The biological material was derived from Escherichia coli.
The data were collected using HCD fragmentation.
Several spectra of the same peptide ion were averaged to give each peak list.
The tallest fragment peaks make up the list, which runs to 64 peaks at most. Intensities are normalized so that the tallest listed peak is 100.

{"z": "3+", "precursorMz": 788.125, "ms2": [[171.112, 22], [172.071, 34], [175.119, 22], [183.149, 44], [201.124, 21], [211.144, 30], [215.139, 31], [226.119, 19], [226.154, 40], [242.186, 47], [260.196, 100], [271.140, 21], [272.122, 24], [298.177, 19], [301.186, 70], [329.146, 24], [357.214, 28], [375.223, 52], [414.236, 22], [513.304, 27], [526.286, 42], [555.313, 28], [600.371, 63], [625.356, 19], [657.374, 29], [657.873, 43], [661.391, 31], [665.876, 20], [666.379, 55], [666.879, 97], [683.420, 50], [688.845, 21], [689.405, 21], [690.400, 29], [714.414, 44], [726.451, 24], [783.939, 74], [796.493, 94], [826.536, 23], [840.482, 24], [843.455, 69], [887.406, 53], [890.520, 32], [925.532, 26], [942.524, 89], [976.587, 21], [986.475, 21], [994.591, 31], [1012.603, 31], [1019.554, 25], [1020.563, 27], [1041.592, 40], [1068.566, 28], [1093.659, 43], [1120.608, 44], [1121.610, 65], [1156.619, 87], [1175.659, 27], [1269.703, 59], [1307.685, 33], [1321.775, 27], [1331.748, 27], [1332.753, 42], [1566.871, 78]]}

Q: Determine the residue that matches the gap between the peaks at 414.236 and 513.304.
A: It works out to 99.068, which fits valine (V) (residue mass 99.068).

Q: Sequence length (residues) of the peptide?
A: Its length is 22 residues.

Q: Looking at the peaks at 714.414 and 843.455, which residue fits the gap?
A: The gap amounts to 129.041; the matching residue is glutamate (E) at residue mass 129.043.

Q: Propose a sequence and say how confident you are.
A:
  LKDGVGLLPTVLDVVENPKN[Deamidated]LK, 99%

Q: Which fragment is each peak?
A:
y_2 260.196
b_8 796.493
y_8 942.524
y_10 1156.619
y_14 1566.871
y_14²⁺ 783.939
y_7 843.455
y_5 600.371
y_11 1269.703
b_7-NH3 666.379
y_3 375.223
b_2 242.186
int(LP-CO) 183.149
y_6 714.414
b_11 1093.659
int(PTVLD) 526.286
y_9 1041.592
int(PK) 226.154
b_13²⁺ 661.391
b_10 994.591
int(LP) 211.144
b_3 357.214
b_5 513.304
b_13 1321.775
y_17²⁺ 925.532
int(DGVG) 329.146
int(DGV) 272.122
y_15²⁺ 840.482
int(GL) 171.112
b_4 414.236
b_10-H2O 976.587
int(TV) 201.124
int(PTVLDV) 625.356
int(PTV) 298.177

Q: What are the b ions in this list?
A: b2, b3, b4, b5, b8, b10, b11 and b13.